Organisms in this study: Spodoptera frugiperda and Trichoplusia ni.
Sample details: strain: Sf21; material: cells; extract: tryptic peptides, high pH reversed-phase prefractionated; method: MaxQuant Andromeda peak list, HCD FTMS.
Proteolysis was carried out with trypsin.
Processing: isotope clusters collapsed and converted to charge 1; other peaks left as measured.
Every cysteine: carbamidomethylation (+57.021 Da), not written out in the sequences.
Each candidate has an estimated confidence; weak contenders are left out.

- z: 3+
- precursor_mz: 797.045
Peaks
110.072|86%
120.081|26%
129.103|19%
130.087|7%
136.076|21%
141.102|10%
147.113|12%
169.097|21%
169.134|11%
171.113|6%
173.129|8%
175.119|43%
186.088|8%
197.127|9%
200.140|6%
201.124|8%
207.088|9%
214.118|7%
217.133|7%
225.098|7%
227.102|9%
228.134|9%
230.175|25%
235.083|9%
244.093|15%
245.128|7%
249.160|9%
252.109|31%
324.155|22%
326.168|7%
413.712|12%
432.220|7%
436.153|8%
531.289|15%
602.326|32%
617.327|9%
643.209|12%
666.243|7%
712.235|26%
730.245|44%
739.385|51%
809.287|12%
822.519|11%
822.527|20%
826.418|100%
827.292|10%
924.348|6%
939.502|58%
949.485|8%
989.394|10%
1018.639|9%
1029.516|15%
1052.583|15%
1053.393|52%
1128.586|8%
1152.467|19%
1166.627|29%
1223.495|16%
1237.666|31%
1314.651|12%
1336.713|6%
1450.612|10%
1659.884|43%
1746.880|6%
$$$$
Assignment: HNM[+15.9949]EDSPPEVANLISHAVQER (almost certain, 99%)
Chemical formula: C99H157N31O36S
Monoisotopic mass: 2388.1128 Da
Share of listed intensity explained: 73%
Backbone bonds with an ion: 16 of 20
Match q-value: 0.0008
Measured neutral mass: 2388.113 Da
Labelled peaks: 110.072 imm H, 171.113 int. VA, 173.129 int. IS-CO, 175.119 y1, 186.088 int. AN, 200.140 int. NL-CO, 201.124 int. IS, 207.088 int. SH-H2O, 225.098 int. SH, 227.102 int. PE, 228.134 int. NL, 235.083 b2-NH3, 252.109 b2, 324.155 int. PPE, 326.168 int. PEV, 413.712 y7++, 432.220 y3, 531.289 y4, 602.326 y5, 643.209 b5, 666.243 b6-CH4SO, 712.235 b6-H2O, 730.245 b6, 739.385 y6, 809.287 b7-H2O, 826.418 y7, 827.292 b7, 924.348 b8, 939.502 y8, 989.394 b9-CH4SO, 1052.583 y9, 1053.393 b9, 1152.467 b10, 1166.627 y10, 1223.495 b11, 1237.666 y11, 1659.884 y15